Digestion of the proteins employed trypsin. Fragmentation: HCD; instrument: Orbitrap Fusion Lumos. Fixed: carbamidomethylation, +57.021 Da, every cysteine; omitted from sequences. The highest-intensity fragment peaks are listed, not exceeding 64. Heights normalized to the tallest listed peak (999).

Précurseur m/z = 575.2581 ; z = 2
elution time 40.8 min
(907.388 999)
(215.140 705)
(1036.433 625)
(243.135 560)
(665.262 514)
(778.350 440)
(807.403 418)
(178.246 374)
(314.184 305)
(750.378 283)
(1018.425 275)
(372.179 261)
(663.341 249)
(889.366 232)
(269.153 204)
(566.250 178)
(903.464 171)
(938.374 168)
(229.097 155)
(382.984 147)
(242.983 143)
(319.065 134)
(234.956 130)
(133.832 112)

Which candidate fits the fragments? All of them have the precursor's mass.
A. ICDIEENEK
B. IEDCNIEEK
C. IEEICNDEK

C fits best. Matched b and y ions: 1 for A, 3 for B and 6 for C.

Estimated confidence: 0.99
Explained peaks: a2 (215.140) | b2 (243.135) | b3 (372.179) | p-H2O++ (566.250) | y5 (665.262) | y6 (778.350) | y7 (907.388) | y8-H2O (1018.425) | y8 (1036.433)